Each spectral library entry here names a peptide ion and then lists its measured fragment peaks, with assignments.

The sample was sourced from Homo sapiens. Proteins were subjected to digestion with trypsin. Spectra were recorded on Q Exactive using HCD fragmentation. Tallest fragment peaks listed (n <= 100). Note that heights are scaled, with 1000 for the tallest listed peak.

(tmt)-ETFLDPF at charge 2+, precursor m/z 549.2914
peak_mz:102.056; h:25; label:immonium E | peak_mz:103.055; h:22 | peak_mz:110.072; h:46
peak_mz:112.961; h:23 | peak_mz:120.081; h:342; label:immonium F | peak_mz:138.575; h:20
peak_mz:141.799; h:21 | peak_mz:158.118; h:23 | peak_mz:166.087; h:77; label:y1+
peak_mz:175.119; h:32 | peak_mz:179.049; h:28 | peak_mz:185.078; h:19
peak_mz:185.092; h:156 | peak_mz:188.161; h:21 | peak_mz:217.134; h:30
peak_mz:225.045; h:24 | peak_mz:229.120; h:22; label:int LD | peak_mz:230.171; h:318; label:cleaved tag
peak_mz:231.114; h:233 | peak_mz:259.108; h:119 | peak_mz:263.140; h:1000; label:y2+
peak_mz:278.084; h:45 | peak_mz:288.201; h:24 | peak_mz:288.970; h:20
peak_mz:331.218; h:177; label:a1+ | peak_mz:343.130; h:46 | peak_mz:359.214; h:256; label:b1+
peak_mz:376.277; h:119 | peak_mz:415.245; h:24 | peak_mz:416.237; h:24
peak_mz:432.267; h:99; label:a2+ | peak_mz:442.246; h:30 | peak_mz:460.261; h:455; label:b2+
peak_mz:488.252; h:26 | peak_mz:528.341; h:27 | peak_mz:563.302; h:81
peak_mz:579.335; h:244; label:a3+ | peak_mz:589.318; h:92; label:b3-H2O+ | peak_mz:601.340; h:28
peak_mz:606.334; h:26 | peak_mz:607.330; h:496; label:b3+ | peak_mz:692.416; h:103; label:a4+
peak_mz:716.364; h:34 | peak_mz:720.418; h:190; label:b4+ | peak_mz:726.550; h:35
peak_mz:726.661; h:25 | peak_mz:737.444; h:29 | peak_mz:763.457; h:38
peak_mz:789.426; h:23 | peak_mz:835.440; h:606; label:b5+ | peak_mz:837.439; h:22
P(correct): 0.98

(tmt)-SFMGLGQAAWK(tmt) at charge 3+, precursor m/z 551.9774
peak_mz:101.071; h:87; label:immonium Q | peak_mz:104.053; h:40; label:immonium M | peak_mz:110.072; h:1000
peak_mz:120.081; h:238; label:immonium F | peak_mz:132.081; h:36 | peak_mz:136.076; h:33
peak_mz:143.118; h:40 | peak_mz:159.092; h:206; label:immonium W | peak_mz:171.113; h:44
peak_mz:173.150; h:41 | peak_mz:175.119; h:80 | peak_mz:175.157; h:36
peak_mz:183.149; h:75 | peak_mz:186.088; h:149 | peak_mz:186.153; h:29
peak_mz:187.088; h:31 | peak_mz:188.160; h:46 | peak_mz:212.104; h:47
peak_mz:229.167; h:32 | peak_mz:230.171; h:704; label:cleaved tag | peak_mz:247.111; h:65
peak_mz:248.181; h:442 | peak_mz:273.168; h:85; label:y2-NH3++ | peak_mz:289.207; h:35; label:a1+
peak_mz:315.259; h:47 | peak_mz:317.203; h:76; label:b1+ | peak_mz:329.239; h:31
peak_mz:331.218; h:39 | peak_mz:332.685; h:38 | peak_mz:343.254; h:113
peak_mz:359.212; h:134 | peak_mz:375.274; h:45 | peak_mz:376.276; h:991; label:y1+
peak_mz:377.237; h:30 | peak_mz:383.212; h:38 | peak_mz:430.288; h:60
peak_mz:430.936; h:36 | peak_mz:431.276; h:44 | peak_mz:436.275; h:44; label:a2+
peak_mz:449.317; h:32 | peak_mz:456.266; h:59 | peak_mz:456.338; h:105
peak_mz:463.318; h:94 | peak_mz:464.270; h:151; label:b2+ | peak_mz:473.321; h:47
peak_mz:475.344; h:30 | peak_mz:489.361; h:278 | peak_mz:490.318; h:43
peak_mz:499.296; h:59 | peak_mz:511.269; h:29 | peak_mz:512.849; h:77
peak_mz:525.359; h:32 | peak_mz:527.303; h:225 | peak_mz:532.366; h:59
peak_mz:543.374; h:61 | peak_mz:562.356; h:518; label:y2+ | peak_mz:567.318; h:43; label:a3+
peak_mz:570.379; h:64 | peak_mz:577.370; h:257 | peak_mz:586.413; h:294
peak_mz:595.312; h:200; label:b3+ | peak_mz:602.446; h:47 | peak_mz:612.392; h:62
peak_mz:616.368; h:160; label:y3-NH3+ | peak_mz:619.372; h:30 | peak_mz:625.355; h:37
peak_mz:630.404; h:53 | peak_mz:631.901; h:35 | peak_mz:632.397; h:38
peak_mz:633.393; h:303; label:y3+ | peak_mz:635.388; h:34 | peak_mz:645.900; h:61
peak_mz:648.387; h:36 | peak_mz:651.331; h:44 | peak_mz:652.333; h:871; label:b4+
peak_mz:654.331; h:77 | peak_mz:699.500; h:106 | peak_mz:701.453; h:43
peak_mz:704.429; h:170; label:y4+ | peak_mz:717.450; h:31 | peak_mz:718.419; h:29
peak_mz:724.951; h:35 | peak_mz:725.463; h:48 | peak_mz:729.454; h:101
peak_mz:737.424; h:136; label:a5+ | peak_mz:755.452; h:42 | peak_mz:765.416; h:293; label:b5+
peak_mz:777.450; h:29 | peak_mz:778.431; h:30 | peak_mz:822.439; h:199; label:b6+
peak_mz:839.458; h:45 | peak_mz:842.545; h:84 | peak_mz:843.534; h:35
peak_mz:911.545; h:37 | peak_mz:929.570; h:61 | peak_mz:930.561; h:35
peak_mz:944.580; h:45 | peak_mz:945.587; h:65 | peak_mz:946.599; h:67
peak_mz:950.488; h:83
P(correct): 0.99

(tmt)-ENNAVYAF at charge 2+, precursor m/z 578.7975
peak_mz:101.072; h:25 | peak_mz:102.056; h:152; label:immonium E | peak_mz:110.072; h:111
peak_mz:119.050; h:52 | peak_mz:120.081; h:296; label:immonium F | peak_mz:136.076; h:970; label:immonium Y
peak_mz:158.093; h:23 | peak_mz:159.077; h:27 | peak_mz:166.087; h:361; label:y1+
peak_mz:175.119; h:72 | peak_mz:176.160; h:20 | peak_mz:183.150; h:37
peak_mz:186.113; h:18 | peak_mz:188.160; h:23 | peak_mz:189.088; h:27
peak_mz:191.118; h:26 | peak_mz:197.129; h:23 | peak_mz:199.072; h:32
peak_mz:201.124; h:33 | peak_mz:203.067; h:29 | peak_mz:207.113; h:197; label:int YA-CO
peak_mz:215.140; h:25 | peak_mz:217.082; h:41 | peak_mz:230.171; h:283; label:cleaved tag
peak_mz:235.108; h:99; label:int YA | peak_mz:235.144; h:29 | peak_mz:237.124; h:117; label:y2+
peak_mz:241.082; h:38 | peak_mz:243.135; h:23 | peak_mz:259.093; h:21
peak_mz:272.172; h:19 | peak_mz:274.103; h:33 | peak_mz:276.167; h:71
peak_mz:276.635; h:33 | peak_mz:285.161; h:20 | peak_mz:290.146; h:31
peak_mz:294.152; h:73 | peak_mz:315.260; h:42 | peak_mz:329.672; h:53
peak_mz:331.219; h:47; label:a1+ | peak_mz:343.255; h:103 | peak_mz:358.229; h:23
peak_mz:359.213; h:114; label:b1+ | peak_mz:376.277; h:470 | peak_mz:430.287; h:34
peak_mz:447.314; h:140 | peak_mz:457.299; h:99 | peak_mz:457.544; h:16
peak_mz:471.315; h:70 | peak_mz:472.298; h:88 | peak_mz:473.255; h:122; label:b2+
peak_mz:473.324; h:30 | peak_mz:489.361; h:292 | peak_mz:491.304; h:106
peak_mz:543.369; h:21 | peak_mz:558.349; h:36 | peak_mz:559.301; h:102; label:a3+
peak_mz:560.315; h:17 | peak_mz:560.396; h:77 | peak_mz:570.272; h:20
peak_mz:570.381; h:19 | peak_mz:585.384; h:47 | peak_mz:586.343; h:119
peak_mz:587.299; h:700; label:b3+ | peak_mz:591.307; h:21 | peak_mz:600.357; h:44
peak_mz:602.446; h:74 | peak_mz:603.359; h:54 | peak_mz:604.387; h:46
peak_mz:618.397; h:18 | peak_mz:630.342; h:315; label:a4+ | peak_mz:657.336; h:49
peak_mz:658.333; h:1000; label:b4+ | peak_mz:663.281; h:29 | peak_mz:674.366; h:34
peak_mz:686.404; h:40 | peak_mz:689.438; h:31 | peak_mz:712.379; h:25
peak_mz:714.398; h:157 | peak_mz:721.334; h:19 | peak_mz:729.408; h:192; label:a5+
peak_mz:731.485; h:21 | peak_mz:740.383; h:38; label:b5-NH3+ | peak_mz:756.404; h:32
peak_mz:757.406; h:662; label:b5+ | peak_mz:763.354; h:25 | peak_mz:785.438; h:77
peak_mz:787.444; h:69 | peak_mz:788.435; h:28 | peak_mz:844.458; h:20
peak_mz:854.457; h:42 | peak_mz:864.412; h:35 | peak_mz:872.467; h:38
peak_mz:892.463; h:31 | peak_mz:920.470; h:66; label:b6+ | peak_mz:931.457; h:139
peak_mz:933.448; h:22 | peak_mz:1001.519; h:44 | peak_mz:1060.536; h:16
peak_mz:1130.552; h:39
P(correct): 0.99